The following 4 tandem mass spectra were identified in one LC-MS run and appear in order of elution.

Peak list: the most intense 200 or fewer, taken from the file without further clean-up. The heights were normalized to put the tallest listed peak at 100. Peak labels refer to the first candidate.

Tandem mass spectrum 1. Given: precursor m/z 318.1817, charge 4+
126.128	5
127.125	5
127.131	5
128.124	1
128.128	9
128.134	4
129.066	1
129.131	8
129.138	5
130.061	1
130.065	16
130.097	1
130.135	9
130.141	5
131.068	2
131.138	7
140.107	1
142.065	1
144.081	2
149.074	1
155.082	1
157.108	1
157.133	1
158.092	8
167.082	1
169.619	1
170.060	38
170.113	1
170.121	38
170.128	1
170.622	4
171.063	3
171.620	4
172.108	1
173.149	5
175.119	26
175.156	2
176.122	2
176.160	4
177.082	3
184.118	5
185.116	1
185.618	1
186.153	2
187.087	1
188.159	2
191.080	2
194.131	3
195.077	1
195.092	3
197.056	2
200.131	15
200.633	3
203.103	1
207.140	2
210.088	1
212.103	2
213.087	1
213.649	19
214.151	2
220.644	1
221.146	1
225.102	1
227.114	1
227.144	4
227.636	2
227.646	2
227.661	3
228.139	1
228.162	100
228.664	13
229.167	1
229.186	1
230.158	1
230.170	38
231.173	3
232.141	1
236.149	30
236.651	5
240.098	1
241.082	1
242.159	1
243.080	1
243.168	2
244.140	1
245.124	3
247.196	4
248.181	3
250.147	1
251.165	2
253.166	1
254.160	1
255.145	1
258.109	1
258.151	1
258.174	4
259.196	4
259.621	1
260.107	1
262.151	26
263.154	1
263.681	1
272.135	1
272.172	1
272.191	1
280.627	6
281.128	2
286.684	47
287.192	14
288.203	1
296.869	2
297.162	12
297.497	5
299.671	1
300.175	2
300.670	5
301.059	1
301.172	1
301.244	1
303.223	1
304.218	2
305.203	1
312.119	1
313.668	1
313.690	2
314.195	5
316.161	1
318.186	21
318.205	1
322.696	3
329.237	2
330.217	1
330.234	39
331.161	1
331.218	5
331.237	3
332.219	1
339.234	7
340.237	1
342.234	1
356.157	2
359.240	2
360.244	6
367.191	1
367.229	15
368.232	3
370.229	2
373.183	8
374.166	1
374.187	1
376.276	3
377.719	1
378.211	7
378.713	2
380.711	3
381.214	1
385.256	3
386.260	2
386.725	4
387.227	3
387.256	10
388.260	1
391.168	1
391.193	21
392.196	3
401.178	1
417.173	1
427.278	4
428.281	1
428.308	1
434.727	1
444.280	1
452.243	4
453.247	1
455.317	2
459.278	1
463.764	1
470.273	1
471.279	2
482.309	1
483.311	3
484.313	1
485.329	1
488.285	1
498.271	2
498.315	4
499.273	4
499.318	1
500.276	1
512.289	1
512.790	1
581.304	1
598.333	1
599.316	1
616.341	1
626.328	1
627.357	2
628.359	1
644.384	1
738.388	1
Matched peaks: {"175.119": "y1", "331.218": "y2", "258.174": "y4^2", "644.384": "y5", "322.696": "y5^2", "386.725": "y6^2", "258.151": "y6^3", "452.243": "y7^2", "367.229": "b1", "184.118": "b1^2", "498.271": "b2", "626.328": "b3", "313.668": "b3^2", "157.108": "y1-H2O", "158.092": "y1-NH3", "314.195": "y2-NH3", "427.278": "y3-NH3", "498.315": "y4-NH3", "627.357": "y5-NH3", "313.690": "y5-H2O^2", "377.719": "y6-H2O^2", "378.211": "y6-NH3^2", "339.234": "a1", "470.273": "a2", "598.333": "a3", "230.170": "tag ion", "126.128": "reporter", "127.125": "reporter", "127.131": "reporter", "128.124": "reporter", "128.128": "reporter", "128.134": "reporter", "129.131": "reporter", "129.138": "reporter", "130.135": "reporter", "130.141": "reporter", "131.138": "reporter", "176.122": "y1 M+1", "231.173": "tag ion M+1", "332.219": "y2 M+1", "340.237": "a1 M+1", "368.232": "b1 M+1", "378.713": "y6-NH3^2 M+1", "387.227": "y6^2 M+1", "428.281": "y3-NH3 M+1", "499.318": "y4-NH3 M+1", "628.359": "y5-NH3 M+1"}
Leading candidate: [+229.1629]-HMQEALRR
Match confidence: 99%

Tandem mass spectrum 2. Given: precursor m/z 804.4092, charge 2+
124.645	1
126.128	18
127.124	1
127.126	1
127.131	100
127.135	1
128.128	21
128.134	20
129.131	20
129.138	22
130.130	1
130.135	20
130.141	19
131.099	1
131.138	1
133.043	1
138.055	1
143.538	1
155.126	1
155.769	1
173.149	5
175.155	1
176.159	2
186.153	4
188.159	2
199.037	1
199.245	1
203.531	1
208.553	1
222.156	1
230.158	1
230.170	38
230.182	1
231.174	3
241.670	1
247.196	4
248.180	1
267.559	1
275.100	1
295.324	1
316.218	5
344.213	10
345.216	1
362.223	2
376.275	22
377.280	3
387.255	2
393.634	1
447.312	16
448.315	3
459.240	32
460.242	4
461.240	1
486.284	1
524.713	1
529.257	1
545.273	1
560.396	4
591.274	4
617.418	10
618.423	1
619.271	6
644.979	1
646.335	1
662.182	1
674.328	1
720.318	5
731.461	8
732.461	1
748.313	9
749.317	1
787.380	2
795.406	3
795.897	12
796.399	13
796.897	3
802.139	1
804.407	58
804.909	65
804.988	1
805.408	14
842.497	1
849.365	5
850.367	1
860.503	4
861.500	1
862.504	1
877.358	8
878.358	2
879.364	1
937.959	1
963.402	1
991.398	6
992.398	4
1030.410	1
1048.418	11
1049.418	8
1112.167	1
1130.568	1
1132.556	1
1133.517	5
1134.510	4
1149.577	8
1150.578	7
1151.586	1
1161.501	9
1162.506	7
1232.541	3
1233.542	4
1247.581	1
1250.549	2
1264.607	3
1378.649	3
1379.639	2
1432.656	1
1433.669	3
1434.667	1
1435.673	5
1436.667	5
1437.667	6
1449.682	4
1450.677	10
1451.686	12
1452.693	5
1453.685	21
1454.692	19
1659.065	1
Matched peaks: {"376.275": "y1", "447.312": "y2", "560.396": "y3", "617.418": "y4", "731.461": "y5", "860.503": "y6", "1149.577": "y8", "1264.607": "y9", "344.213": "b1", "459.240": "b2", "619.271": "b3", "748.313": "b4", "877.358": "b5", "991.398": "b6", "1048.418": "b7", "1161.501": "b8", "1232.541": "b9", "842.497": "y6-H2O", "1132.556": "y8-NH3", "1247.581": "y9-NH3", "1030.410": "b7-H2O", "316.218": "a1", "591.274": "a3", "720.318": "a4", "849.365": "a5", "963.402": "a6", "795.406": "prec-H2O^2", "795.897": "prec-NH3^2", "804.407": "prec^2", "133.043": "imm C(cam)", "230.170": "tag ion", "126.128": "reporter", "127.124": "reporter", "127.126": "reporter", "127.131": "reporter", "127.135": "reporter", "128.128": "reporter", "128.134": "reporter", "129.131": "reporter", "129.138": "reporter", "130.130": "reporter", "130.135": "reporter", "130.141": "reporter", "131.138": "reporter", "231.174": "tag ion M+1", "345.216": "b1 M+1", "377.280": "y1 M+1", "448.315": "y2 M+1", "460.242": "b2 M+1", "461.240": "b2 M+2", "618.423": "y4 M+1", "732.461": "y5 M+1", "749.317": "b4 M+1", "796.399": "prec-NH3^2 M+1", "796.897": "prec-NH3^2 M+2", "804.909": "prec^2 M+1", "805.408": "prec^2 M+2", "850.367": "a5 M+1", "861.500": "y6 M+1", "862.504": "y6 M+2", "878.358": "b5 M+1", "879.364": "b5 M+2", "992.398": "b6 M+1", "1049.418": "b7 M+1", "1150.578": "y8 M+1", "1151.586": "y8 M+2", "1162.506": "b8 M+1", "1233.542": "b9 M+1"}
Leading candidate: [+229.1629]-NDC[+57.0215]EENGLAK[+229.1629]
Match confidence: 99%

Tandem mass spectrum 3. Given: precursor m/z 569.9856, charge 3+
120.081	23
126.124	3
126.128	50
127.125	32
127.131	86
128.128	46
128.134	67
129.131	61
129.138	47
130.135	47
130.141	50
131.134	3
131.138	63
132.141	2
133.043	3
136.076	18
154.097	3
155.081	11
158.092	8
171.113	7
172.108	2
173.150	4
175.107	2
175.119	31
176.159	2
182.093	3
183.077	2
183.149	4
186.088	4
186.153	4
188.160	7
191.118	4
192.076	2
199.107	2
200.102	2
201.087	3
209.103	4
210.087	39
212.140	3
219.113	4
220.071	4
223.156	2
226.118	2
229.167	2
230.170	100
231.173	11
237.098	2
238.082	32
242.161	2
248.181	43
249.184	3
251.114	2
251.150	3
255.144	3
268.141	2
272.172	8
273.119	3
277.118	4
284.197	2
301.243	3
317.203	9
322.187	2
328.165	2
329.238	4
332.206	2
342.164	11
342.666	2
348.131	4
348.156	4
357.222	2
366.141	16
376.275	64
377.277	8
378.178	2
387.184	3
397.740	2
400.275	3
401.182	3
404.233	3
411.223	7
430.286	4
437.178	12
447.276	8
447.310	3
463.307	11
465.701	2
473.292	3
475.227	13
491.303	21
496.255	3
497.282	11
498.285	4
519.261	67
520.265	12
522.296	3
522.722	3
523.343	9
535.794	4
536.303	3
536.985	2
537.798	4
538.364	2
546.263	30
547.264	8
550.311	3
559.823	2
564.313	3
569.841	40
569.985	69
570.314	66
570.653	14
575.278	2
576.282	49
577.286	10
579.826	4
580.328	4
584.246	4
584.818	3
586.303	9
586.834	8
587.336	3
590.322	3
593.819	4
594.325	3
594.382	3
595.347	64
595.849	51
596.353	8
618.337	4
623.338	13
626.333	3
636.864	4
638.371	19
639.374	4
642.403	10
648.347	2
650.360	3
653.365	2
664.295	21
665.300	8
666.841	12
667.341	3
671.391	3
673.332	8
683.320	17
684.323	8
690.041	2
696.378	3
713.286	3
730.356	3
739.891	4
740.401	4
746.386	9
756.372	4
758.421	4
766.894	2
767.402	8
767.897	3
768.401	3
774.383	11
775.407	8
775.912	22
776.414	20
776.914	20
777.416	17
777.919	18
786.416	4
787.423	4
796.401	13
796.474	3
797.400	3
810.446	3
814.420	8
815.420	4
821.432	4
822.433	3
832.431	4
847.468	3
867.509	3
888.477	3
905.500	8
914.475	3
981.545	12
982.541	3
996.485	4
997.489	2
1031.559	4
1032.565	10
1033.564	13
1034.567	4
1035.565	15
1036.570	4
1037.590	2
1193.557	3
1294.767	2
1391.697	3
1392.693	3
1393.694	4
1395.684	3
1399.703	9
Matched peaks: {"376.275": "y1", "491.303": "y2", "638.371": "y3", "397.740": "y4^2", "595.347": "y8^2", "696.378": "y10^2", "317.203": "b1", "404.233": "b2", "519.261": "b3", "576.282": "b4", "673.332": "b5", "786.416": "b6", "914.475": "b7", "535.794": "b8^2", "666.841": "b10^2", "473.292": "y2-H2O", "905.500": "y5-NH3", "586.834": "y8-NH3^2", "758.421": "a6", "564.313": "prec-NH3^3", "569.985": "prec^3", "547.264": "internal-QRFD", "120.081": "imm F", "230.170": "tag ion", "126.124": "reporter", "126.128": "reporter", "127.125": "reporter", "127.131": "reporter", "128.128": "reporter", "128.134": "reporter", "129.131": "reporter", "129.138": "reporter", "130.135": "reporter", "130.141": "reporter", "131.134": "reporter", "131.138": "reporter", "132.141": "reporter M+1", "231.173": "tag ion M+1", "377.277": "y1 M+1", "520.265": "b3 M+1", "570.314": "prec^3 M+1", "570.653": "prec^3 M+2", "577.286": "b4 M+1", "587.336": "y8-NH3^2 M+1", "595.849": "y8^2 M+1", "596.353": "y8^2 M+2", "639.374": "y3 M+1", "667.341": "b10^2 M+1", "787.423": "b6 M+1"}
Leading candidate: [+229.1629]-SSDGPIQRFDK[+229.1629]
Match confidence: 99%

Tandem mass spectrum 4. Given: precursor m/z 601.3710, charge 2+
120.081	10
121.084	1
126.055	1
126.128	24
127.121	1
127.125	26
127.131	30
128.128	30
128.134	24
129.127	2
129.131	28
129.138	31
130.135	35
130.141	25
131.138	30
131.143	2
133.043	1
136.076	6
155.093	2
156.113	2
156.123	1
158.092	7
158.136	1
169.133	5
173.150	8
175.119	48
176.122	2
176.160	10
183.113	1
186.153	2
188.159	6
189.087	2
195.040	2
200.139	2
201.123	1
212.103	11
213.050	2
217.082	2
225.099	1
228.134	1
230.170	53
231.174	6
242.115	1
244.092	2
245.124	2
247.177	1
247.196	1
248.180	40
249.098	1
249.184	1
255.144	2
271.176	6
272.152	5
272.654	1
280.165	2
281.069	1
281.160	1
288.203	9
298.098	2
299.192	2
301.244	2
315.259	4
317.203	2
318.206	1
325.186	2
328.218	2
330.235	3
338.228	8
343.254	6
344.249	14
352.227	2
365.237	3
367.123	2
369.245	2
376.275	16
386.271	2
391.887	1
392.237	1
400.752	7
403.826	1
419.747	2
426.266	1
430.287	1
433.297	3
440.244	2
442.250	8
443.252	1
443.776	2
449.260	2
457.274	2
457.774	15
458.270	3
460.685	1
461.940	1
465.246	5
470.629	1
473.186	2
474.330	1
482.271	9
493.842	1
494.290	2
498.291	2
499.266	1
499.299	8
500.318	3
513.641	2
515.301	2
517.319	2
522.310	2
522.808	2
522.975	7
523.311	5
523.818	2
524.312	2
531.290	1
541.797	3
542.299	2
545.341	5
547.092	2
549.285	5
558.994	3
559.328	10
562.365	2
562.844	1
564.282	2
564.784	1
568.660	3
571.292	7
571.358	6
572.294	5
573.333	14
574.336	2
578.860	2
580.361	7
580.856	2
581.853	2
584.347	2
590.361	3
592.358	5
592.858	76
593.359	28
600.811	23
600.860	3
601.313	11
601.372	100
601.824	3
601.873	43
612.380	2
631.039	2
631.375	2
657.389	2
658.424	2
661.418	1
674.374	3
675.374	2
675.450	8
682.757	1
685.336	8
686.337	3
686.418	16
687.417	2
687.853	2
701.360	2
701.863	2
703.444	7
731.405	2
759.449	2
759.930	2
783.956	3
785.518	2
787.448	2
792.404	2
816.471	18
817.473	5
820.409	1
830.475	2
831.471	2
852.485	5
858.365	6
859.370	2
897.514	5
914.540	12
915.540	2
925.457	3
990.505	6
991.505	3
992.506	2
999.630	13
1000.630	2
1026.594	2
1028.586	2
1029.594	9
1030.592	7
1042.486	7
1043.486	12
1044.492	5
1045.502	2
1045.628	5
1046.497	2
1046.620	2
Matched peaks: {"175.119": "y1", "288.203": "y2", "499.299": "y4", "612.380": "y5", "759.449": "y6", "816.471": "y7", "386.271": "b1", "590.361": "b3", "703.444": "b4", "352.227": "b4^2", "400.752": "b5^2", "914.540": "b6", "457.774": "b6^2", "158.092": "y1-NH3", "271.176": "y2-NH3", "482.271": "y4-NH3", "426.266": "b2-NH3", "573.333": "b3-NH3", "686.418": "b4-NH3", "392.237": "b5-NH3^2", "897.514": "b6-NH3", "449.260": "b6-NH3^2", "562.365": "a3", "675.450": "a4", "592.858": "prec-NH3^2", "601.372": "prec^2", "325.186": "internal-IPN", "120.081": "imm F", "230.170": "tag ion", "126.128": "reporter", "127.121": "reporter", "127.125": "reporter", "127.131": "reporter", "128.128": "reporter", "128.134": "reporter", "129.127": "reporter", "129.131": "reporter", "129.138": "reporter", "130.135": "reporter", "130.141": "reporter", "131.138": "reporter", "131.143": "reporter", "121.084": "imm F M+1", "176.122": "y1 M+1", "231.174": "tag ion M+1", "574.336": "b3-NH3 M+1", "593.359": "prec-NH3^2 M+1", "601.873": "prec^2 M+1", "687.417": "b4-NH3 M+1", "817.473": "y7 M+1", "915.540": "b6 M+1"}
Leading candidate: [+229.1629]-RGFIPNIR
Match confidence: 99%

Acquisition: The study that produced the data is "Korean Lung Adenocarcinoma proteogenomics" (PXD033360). Sample species: Homo sapiens. Sample details: material: lung tissue; clinical group: never-smoker lung adenocarcinoma without EGFR or ALK alteration; extract: tryptic peptides, high-pH reversed-phase fraction, global proteome; fraction: 14. enzyme=trypsin. Fragmentation was carried out by HCD, with Q Exactive as the instrument.